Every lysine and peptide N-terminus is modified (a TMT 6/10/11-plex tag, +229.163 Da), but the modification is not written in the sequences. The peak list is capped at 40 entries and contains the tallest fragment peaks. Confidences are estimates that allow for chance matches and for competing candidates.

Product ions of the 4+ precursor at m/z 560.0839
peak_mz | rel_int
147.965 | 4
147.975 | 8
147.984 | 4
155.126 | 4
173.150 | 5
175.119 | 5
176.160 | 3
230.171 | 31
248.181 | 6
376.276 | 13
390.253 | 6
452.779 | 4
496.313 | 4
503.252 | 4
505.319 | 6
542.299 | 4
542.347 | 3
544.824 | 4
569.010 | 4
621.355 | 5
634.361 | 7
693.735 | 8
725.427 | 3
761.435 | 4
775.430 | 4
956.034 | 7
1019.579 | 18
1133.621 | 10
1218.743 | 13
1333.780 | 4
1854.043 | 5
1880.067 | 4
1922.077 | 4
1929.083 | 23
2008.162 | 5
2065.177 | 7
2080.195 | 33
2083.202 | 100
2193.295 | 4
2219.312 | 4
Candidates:
- TKSEDNIKEEK [0.99]
Elemental formula: C86[13C]16H173N19[15N]4O31
Cleavages seen: 8 of 10
Neutral mass: 2236.306 Da
Residues the ladder does not order: T1-K2, S3-E4
Fragment matches:
230.171 → tag ion
376.276 → y1
452.779 → b4^2+
496.313 → y4^2+
505.319 → y2
621.355 → b10^3+
634.361 → y3
775.430 → y9^2+
1019.579 → b5
1133.621 → b6
1218.743 → y6
1333.780 → y7

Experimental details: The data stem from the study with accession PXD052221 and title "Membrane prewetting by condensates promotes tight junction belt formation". The biological source of the sample is Canis lupus familiaris. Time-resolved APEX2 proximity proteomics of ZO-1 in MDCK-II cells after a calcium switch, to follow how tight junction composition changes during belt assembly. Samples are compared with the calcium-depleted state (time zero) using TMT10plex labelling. APEX2 biotin-phenol labelling, SP3 digestion with trypsin, TMT10plex labelling, high-pH fractionation into 6 fractions, nanoLC on Orbitrap Fusion Lumos, data-dependent acquisition. Sample conditions: strain: MDCK-II. The peptides come from proteins digested with trypsin. Data were collected on Orbitrap Fusion Lumos.